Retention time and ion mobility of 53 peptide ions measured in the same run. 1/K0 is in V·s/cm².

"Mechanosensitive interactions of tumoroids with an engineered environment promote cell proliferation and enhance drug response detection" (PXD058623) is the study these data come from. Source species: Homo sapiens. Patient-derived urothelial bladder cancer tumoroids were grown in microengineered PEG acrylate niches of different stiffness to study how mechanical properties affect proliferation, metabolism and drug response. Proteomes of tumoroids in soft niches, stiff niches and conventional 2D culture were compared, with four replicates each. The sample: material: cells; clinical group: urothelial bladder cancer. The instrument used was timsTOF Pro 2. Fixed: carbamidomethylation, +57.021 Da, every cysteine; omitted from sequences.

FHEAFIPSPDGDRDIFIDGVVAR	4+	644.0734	34.4	0.913
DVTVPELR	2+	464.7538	23.3	0.780
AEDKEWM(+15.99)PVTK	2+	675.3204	11.8	0.926
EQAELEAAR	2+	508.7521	9.7	0.806
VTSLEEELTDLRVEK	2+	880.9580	32.8	1.106
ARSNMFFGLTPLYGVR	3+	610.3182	34.4	0.797
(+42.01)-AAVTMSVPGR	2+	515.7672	26.0	0.841
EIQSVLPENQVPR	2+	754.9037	23.6	0.979
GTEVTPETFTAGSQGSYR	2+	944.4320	22.6	1.066
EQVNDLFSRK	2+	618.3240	18.2	0.890
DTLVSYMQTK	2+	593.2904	24.9	0.898
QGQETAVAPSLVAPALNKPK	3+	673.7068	23.8	0.967
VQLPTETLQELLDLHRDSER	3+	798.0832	38.3	0.985
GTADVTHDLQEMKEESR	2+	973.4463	19.5	1.127
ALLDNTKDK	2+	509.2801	8.7	0.834
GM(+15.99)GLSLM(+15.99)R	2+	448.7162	14.3	0.770
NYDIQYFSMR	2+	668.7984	30.6	0.920
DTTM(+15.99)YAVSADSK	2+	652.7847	11.5	0.898
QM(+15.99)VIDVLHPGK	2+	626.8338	20.9	0.923
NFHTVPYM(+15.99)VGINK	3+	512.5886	20.7	0.771
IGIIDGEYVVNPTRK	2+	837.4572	26.7	1.085
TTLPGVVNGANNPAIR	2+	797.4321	23.9	1.009
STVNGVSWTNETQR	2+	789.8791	18.6	0.992
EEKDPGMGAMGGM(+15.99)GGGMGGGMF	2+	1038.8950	30.2	1.134
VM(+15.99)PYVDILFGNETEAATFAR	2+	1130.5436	41.3	1.200
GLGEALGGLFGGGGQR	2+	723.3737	36.7	0.977
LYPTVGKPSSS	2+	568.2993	14.6	0.840
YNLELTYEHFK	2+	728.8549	27.0	1.018
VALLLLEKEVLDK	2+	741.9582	37.3	1.012
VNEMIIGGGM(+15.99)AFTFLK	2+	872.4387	39.2	1.082
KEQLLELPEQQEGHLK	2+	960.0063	21.3	1.140
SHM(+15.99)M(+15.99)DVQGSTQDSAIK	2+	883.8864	7.6	1.059
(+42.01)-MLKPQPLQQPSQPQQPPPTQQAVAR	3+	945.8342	25.9	1.022
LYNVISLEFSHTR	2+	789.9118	31.8	1.067
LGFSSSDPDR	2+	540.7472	15.1	0.810
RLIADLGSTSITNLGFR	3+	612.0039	34.2	0.836
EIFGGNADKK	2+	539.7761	9.4	0.851
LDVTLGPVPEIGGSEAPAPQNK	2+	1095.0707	33.5	1.190
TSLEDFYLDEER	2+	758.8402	32.0	0.987
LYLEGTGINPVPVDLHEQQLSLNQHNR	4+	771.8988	32.2	0.996
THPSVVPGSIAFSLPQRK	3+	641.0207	26.4	0.931
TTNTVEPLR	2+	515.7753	12.2	0.801
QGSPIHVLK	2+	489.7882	13.3	0.814
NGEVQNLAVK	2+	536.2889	13.4	0.822
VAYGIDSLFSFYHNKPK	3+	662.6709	34.7	0.902
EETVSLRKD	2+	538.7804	8.6	0.817
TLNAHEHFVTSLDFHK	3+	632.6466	20.9	0.870
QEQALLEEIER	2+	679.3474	28.5	0.937
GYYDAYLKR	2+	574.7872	18.5	0.885
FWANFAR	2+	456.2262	27.7	0.789
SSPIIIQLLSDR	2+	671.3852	41.0	0.956
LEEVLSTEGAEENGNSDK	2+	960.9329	17.5	1.069
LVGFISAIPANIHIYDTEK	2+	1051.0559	37.6	1.186